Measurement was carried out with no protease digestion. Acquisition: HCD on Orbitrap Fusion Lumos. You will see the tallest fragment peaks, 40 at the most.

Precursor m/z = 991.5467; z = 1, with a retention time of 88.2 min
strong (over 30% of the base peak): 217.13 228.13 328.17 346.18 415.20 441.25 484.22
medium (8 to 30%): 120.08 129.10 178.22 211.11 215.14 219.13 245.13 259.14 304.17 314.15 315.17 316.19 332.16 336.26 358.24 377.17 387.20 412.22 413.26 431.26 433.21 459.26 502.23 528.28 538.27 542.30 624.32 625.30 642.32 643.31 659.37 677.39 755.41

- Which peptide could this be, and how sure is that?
  1. NLSPFTITV - 98%

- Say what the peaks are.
  y2 (219.13), y6 (677.39), b2 (228.13), b3 (315.17), b4 (412.22), y6-18 (659.37), b6-18 (642.32), b6-17 (643.31), b7-18 (755.41), int(SPF-18) (314.15), int(TIT) (316.19), int(PFT-18) (328.17), int(SPF) (332.16), int(PFT) (346.18), int(SPFT) (433.21), int(PFTI) (459.26), immonium F (120.08)